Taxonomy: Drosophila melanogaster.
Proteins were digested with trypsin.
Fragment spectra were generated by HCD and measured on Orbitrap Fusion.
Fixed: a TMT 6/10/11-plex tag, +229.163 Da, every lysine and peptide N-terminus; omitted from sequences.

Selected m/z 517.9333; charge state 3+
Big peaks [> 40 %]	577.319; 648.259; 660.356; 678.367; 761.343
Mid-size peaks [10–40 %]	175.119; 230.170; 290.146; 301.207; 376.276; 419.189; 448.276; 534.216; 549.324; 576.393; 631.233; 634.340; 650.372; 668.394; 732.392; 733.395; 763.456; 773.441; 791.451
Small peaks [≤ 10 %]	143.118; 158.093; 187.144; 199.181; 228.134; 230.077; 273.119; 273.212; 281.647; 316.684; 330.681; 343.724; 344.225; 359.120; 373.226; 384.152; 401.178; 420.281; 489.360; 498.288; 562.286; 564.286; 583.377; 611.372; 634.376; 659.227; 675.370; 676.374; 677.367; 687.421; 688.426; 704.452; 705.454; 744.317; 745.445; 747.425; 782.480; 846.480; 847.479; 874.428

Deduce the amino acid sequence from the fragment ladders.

The precursor m/z of 517.9333 at charge 3+ translates to a neutral mass of 1550.778 Da.

Beginning at water plus a proton (19.018), read the y ions from the C-terminus:
y1 175.119: +156.101 = R
y2 290.146: +115.027 = D
y3 419.189: +129.043 = E
y4 534.216: +115.027 = D
y5 648.259: +114.043 = N
y6 761.343: +113.084 = L/I
y7 874.428: +113.085 = L/I
Final y -> MH+: 677.36 = residues not identified by this step

b fragments, read from the N-terminus, starting with one proton (1.007):
b1 301.207: +300.200 = A with the terminal +229.16
b2 448.276: +147.069 = F
b3 577.319: +129.043 = E
b4 678.367: +101.048 = T
b5 791.451: +113.084 = L/I

matched_peptide = AFETLLNDEDR; calculated_mass = 1550.778 Da. The masses do not tell L from I, so that choice is not read from the ladders.

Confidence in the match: 99%
Marked peaks:
mz,ion
158.093,y1-17
175.119,y1
228.134,internal LN
230.077,internal ND
230.170,cleaved tag
273.119,y2-17
273.212,a1
290.146,y2
301.207,b1
359.120,internal NDE
401.178,y3-18
419.189,y3
420.281,a2
448.276,b2
534.216,y4
549.324,a3
577.319,b3
631.233,y5-17
648.259,y5
650.372,a4
660.356,b4-18
678.367,b4
744.317,y6-17
761.343,y6
763.456,a5
773.441,b5-18
791.451,b5
874.428,y7
Further peaks fit a co-eluting peptide: M(ox)QGLGLQSLK (3+, m/z 516.98): y1 376.276, y2 489.360, b3 562.286, y3 576.393, b4 675.370, y4 704.452, b5 732.392